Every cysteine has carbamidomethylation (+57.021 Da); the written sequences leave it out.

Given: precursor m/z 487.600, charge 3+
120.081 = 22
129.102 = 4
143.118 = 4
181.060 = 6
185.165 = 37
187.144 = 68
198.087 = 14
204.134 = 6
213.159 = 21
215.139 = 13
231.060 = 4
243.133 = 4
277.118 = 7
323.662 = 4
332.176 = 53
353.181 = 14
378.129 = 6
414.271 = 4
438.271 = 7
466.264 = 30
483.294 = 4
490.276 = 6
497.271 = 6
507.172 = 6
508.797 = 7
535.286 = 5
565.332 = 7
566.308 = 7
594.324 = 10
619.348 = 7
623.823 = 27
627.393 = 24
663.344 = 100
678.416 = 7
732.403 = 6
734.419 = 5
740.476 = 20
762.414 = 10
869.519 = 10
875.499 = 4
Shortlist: {"TIDDFEIGRPLGK": "99%"}
Mods: none | Molecular formula: C65H105N17O21 | From protein: Aurora kinase B (AURKB, Q96GD4) | Protein's organism: Homo sapiens | Observed mass: 1459.778 Da | Order not shown by the fragments: T1-I2, G8-R9, P10-L11, G12-K13
Fragment ions: {"204.134": "y2", "414.271": "y4", "627.393": "y6", "740.476": "y7", "869.519": "y8", "508.797": "y9^2+", "566.308": "y10^2+", "623.823": "y11^2+", "215.139": "b2", "129.102": "y1-18", "187.144": "a2", "378.129": "internal-DDF", "507.172": "internal-DDFE", "120.081": "imm(F)"}

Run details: Sample species: Homo sapiens. Fragmented using HCD.